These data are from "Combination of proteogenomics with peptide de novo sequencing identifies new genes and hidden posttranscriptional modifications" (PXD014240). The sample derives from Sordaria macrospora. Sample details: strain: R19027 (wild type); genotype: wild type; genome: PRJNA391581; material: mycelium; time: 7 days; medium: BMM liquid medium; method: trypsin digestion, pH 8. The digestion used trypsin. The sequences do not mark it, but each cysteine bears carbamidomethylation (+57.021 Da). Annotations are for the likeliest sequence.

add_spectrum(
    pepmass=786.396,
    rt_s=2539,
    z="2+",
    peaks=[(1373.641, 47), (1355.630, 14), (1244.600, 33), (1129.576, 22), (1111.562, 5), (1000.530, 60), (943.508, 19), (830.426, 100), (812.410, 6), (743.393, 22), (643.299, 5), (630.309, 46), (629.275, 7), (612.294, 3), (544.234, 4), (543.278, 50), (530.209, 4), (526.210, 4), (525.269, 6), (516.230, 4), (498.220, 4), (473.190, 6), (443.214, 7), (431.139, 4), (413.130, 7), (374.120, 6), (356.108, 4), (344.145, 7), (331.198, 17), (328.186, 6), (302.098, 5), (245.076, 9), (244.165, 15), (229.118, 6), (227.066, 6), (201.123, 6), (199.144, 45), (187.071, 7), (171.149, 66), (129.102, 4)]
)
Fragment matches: y2 (244.165) | y3 (331.198) | y5 (543.278) | y6 (630.309) | y7 (743.393) | y8 (830.426) | y9 (943.508) | y10 (1000.530) | y11 (1129.576) | y12 (1244.600) | y13 (1373.641) | b2 (199.144) | b3 (328.186) | b4 (443.214) | b6 (629.275) | y1-H2O (129.102) | y5-H2O (525.269) | y6-H2O (612.294) | y8-H2O (812.410) | y11-H2O (1111.562) | y13-H2O (1355.630) | a2 (171.149) | int. EG (187.071) | int. IS (201.123) | int. ED-H2O (227.066) | int. VE (229.118) | int. ED (245.076) | int. DEG (302.098) | int. VED (344.145) | int. EDE-H2O (356.108) | int. EDE (374.120) | int. EDEG (431.139) | int. VEDE (473.190)
Candidate: VVEDEGISLSPDSPK
Confidence in the match: 0.99
Modified residues: none; Calculated monoisotopic mass: 1570.7726 Da; Explained intensity: 95%; Source protein: AMP-activated protein kinase glycogen-binding domain-containing protein (SMACR_07073, A0A8S8ZLW7); Observed mass: 1570.777 Da; Peptide ends: one end was not made by the enzyme